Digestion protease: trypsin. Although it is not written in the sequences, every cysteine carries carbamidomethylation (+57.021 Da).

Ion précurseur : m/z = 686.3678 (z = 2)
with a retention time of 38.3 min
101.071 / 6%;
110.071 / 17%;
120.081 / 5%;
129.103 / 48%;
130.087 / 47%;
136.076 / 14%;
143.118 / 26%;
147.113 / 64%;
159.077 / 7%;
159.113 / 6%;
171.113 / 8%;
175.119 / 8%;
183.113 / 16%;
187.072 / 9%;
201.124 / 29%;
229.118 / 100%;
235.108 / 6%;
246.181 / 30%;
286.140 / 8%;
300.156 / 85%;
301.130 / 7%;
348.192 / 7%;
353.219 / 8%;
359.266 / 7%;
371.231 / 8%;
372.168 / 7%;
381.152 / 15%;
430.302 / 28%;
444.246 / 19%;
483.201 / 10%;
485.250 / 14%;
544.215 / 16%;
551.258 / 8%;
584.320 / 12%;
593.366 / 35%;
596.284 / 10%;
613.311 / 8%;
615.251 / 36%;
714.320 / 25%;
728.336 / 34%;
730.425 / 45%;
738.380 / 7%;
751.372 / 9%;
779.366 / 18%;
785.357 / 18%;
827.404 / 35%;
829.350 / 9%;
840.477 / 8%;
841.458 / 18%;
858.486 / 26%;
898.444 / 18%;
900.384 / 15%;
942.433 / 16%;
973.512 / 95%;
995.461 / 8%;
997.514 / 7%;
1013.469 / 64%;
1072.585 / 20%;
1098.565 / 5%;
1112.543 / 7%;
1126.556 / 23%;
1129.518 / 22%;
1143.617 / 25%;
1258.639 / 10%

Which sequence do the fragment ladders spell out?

The precursor at m/z 686.3678, charge 2+, has a neutral mass of 1370.721 Da.

The y-ion series, read from the C-terminus, with a start of 19.018 (water plus a proton):
y1 147.113: +128.095 = K
y2 246.181: +99.068 = V
y3 359.266: +113.085 = L/I
y4 430.302: +71.036 = A
y5 593.366: +163.064 = Y
y6 730.425: +137.059 = H
y7 858.486: +128.061 = Q
y8 973.512: +115.026 = D
y9 1072.585: +99.073 = V
y10 1143.617: +71.032 = A
y11 1258.639: +115.022 = D
From the last y ion up to MH+: 113.09 = L/I

b ions read from the N-terminal end; the starting point is a proton (1.007):
b2 229.118: +228.111 = a gap that fits D + L/I, or E + V, or M + P (order open)
b3 300.156: +71.038 = A
b? 779.366: +479.210 = an unresolved gap
b? 942.433: +163.067 = Y
b? 1013.469: +71.036 = A
b? 1126.556: +113.087 = L/I
Between the last b ion and the whole peptide (MH+ - H2O): 227.16 = a gap that fits K + V (order open)

The spectrum is assigned to LDAVDQHYALVK, calculated mass 1370.719 Da. Telling L from I takes more than these masses.

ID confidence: 99%
Assigned peaks: Q immonium at 101.071; H immonium at 110.071; y(1)-H2O at 129.103; y(1)-NH3 at 130.087; Y immonium at 136.076; int AV-CO at 143.118; y(1) at 147.113; int DA-CO at 159.077; int AV at 171.113; int DA at 187.072; a(2) at 201.124; b(2) at 229.118; int YA at 235.108; y(2) at 246.181; int DAV at 286.140; b(3) at 300.156; int HY at 301.130; int YAL at 348.192; y(3) at 359.266; int HYA at 372.168; int DQH at 381.152; y(4) at 430.302; int HYAL at 485.250; int DQHY at 544.215; y(5) at 593.366; b(11)++ at 613.311; y(6) at 730.425; a(7) at 751.372; b(7) at 779.366; y(7)-NH3 at 841.458; y(7) at 858.486; b(8) at 942.433; y(8) at 973.512; b(9)-H2O at 995.461; b(9) at 1013.469; y(9) at 1072.585; a(10) at 1098.565; b(10) at 1126.556; y(10) at 1143.617; y(11) at 1258.639